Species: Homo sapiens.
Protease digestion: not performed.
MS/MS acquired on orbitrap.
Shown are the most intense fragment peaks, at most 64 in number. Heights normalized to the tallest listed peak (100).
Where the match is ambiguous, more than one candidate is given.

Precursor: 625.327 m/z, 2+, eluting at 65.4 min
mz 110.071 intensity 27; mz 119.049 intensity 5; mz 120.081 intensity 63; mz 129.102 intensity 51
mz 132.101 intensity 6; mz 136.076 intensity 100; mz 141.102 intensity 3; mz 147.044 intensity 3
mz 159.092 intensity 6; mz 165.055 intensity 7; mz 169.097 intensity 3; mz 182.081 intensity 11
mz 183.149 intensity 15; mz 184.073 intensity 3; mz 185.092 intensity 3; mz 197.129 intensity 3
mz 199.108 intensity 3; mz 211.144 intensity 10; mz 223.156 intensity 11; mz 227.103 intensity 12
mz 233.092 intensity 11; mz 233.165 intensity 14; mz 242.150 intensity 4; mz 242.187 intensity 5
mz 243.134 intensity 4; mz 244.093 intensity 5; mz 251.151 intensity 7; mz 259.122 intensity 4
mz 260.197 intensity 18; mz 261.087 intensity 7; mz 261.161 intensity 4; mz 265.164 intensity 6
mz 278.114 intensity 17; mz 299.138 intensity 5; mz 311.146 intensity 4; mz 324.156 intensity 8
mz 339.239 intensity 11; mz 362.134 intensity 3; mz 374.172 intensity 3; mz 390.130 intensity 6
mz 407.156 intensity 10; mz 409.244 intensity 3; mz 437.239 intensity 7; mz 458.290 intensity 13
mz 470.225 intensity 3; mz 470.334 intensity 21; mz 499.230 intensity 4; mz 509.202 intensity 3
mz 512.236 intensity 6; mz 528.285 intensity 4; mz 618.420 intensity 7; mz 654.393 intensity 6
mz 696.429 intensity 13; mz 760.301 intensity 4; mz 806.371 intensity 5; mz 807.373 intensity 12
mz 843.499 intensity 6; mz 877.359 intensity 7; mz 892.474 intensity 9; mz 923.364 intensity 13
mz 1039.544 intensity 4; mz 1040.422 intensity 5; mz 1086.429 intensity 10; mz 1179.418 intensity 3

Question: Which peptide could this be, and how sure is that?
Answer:
1. YNEFPEPIKL (prob. 0.99)

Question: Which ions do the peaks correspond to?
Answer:
136.076 → immonium Y
120.081 → immonium F
470.334 → y4
260.197 → y2
278.114 → b2
183.149 → internal-PI-CO
696.429 → y6
227.103 → internal-PE
339.239 → internal-PIK
407.156 → b3
211.144 → internal-PI
324.156 → internal-PEP
437.239 → internal-PEPI
261.087 → b2-NH3
843.499 → y7
390.130 → b3-NH3
132.101 → y1
244.093 → internal-NE
242.187 → y2-H2O
199.108 → internal-PE-CO
374.172 → internal-EFP

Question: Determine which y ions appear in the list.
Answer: y1, y2, y4, y6 and y7.

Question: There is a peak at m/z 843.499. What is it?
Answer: That peak, m/z 843.499, is y7: the last 7 residues (FPEPIKL), charge 1+.

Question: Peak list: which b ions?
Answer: b2 and b3.

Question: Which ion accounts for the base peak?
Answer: The ion observed at m/z 136.076 is immonium Y. It represents the immonium ion of tyrosine.